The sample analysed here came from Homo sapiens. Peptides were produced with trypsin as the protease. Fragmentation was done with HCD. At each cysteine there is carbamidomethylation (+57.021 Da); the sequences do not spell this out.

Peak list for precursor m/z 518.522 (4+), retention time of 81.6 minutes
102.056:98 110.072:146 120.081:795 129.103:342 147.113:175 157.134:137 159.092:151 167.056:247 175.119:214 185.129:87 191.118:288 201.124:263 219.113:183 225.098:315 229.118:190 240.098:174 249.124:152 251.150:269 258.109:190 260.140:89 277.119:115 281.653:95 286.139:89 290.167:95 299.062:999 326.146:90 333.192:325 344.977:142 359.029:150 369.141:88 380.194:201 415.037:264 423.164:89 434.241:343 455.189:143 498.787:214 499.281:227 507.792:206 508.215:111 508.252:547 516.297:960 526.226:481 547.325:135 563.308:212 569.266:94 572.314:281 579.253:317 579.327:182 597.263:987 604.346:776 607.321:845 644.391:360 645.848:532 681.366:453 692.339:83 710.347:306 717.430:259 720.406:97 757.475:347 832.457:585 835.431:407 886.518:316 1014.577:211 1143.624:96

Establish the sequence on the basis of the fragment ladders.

A precursor at m/z 518.522 with charge 4+ means a neutral mass of 2070.059 Da.

Beginning at water plus a proton (19.018), read the y ions from the C-terminus:
y1 175.119: +156.101 = R
y? 516.297: +341.178 = a gap of unknown composition
y? 644.391: +128.094 = K
y? 757.475: +113.084 = L/I
y? 886.518: +129.043 = E
y? 1014.577: +128.059 = Q
y? 1143.624: +129.047 = E
From the final y ion to the whole peptide (MH+): 927.44 = a gap of unknown composition

b ladder, starting at 1.007 for a proton, read from the N-terminus:
b2 225.098: +224.091 = a gap, perhaps H + S
b3 326.146: +101.048 = T
b4 455.189: +129.043 = E
b5 526.226: +71.037 = A
b6 597.263: +71.037 = A
b7 710.347: +113.084 = L/I

Given the precursor mass, the b ion at 710.347 and the y ion at 1143.624 break bonds that are 218.10 apart: a gap, perhaps A + F

Combined: [224.091 Da]TEAAL[218.10 Da]EQELK[341.178 Da]R. These steps give only the mass of each gap. L = Leu or Ile.

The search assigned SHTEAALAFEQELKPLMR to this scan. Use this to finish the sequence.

The gap of 224.091 is SH, calculated 224.091.
The gap of 218.10 is AF, calculated 218.106.
The gap of 341.178 is PLM, calculated 341.177.
Calculated mass 2070.057 Da; observed 2070.059 Da.

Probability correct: 0.99
Peak labels: 102.056 is immonium E | 110.072 is immonium H | 120.081 is immonium F | 157.134 is internal-AL-CO | 175.119 is y1 | 185.129 is internal-AL | 191.118 is internal-AF-CO | 219.113 is internal-AF | 225.098 is b2 | 240.098 is internal-EQ-H2O | 249.124 is internal-FE-CO | 258.109 is internal-EQ | 277.119 is internal-FE | 326.146 is b3 | 455.189 is b4 | 498.787 is y8-H2O²⁺ | 499.281 is y8-NH3²⁺ | 507.792 is y8²⁺ | 508.215 is b5-H2O | 516.297 is y4 | 526.226 is b5 | 563.308 is y9-H2O²⁺ | 569.266 is a6 | 572.314 is y9²⁺ | 579.253 is b6-H2O | 597.263 is b6 | 644.391 is y5 | 645.848 is y10²⁺ | 681.366 is y11²⁺ | 692.339 is b7-H2O | 710.347 is b7 | 757.475 is y6 | 886.518 is y7 | 1014.577 is y8 | 1143.624 is y9
Probable co-eluting peptide: LHEQVLDLGLTWK/3 at m/z 517.96, with 147.113 is y1 | 251.150 is b2 | 333.192 is y2 | 380.194 is b3 | 434.241 is y3 | 508.252 is b4 | 547.325 is y4 | 604.346 is y5 | 607.321 is b5 | 717.430 is y6 | 720.406 is b6 | 832.457 is y7 | 835.431 is b7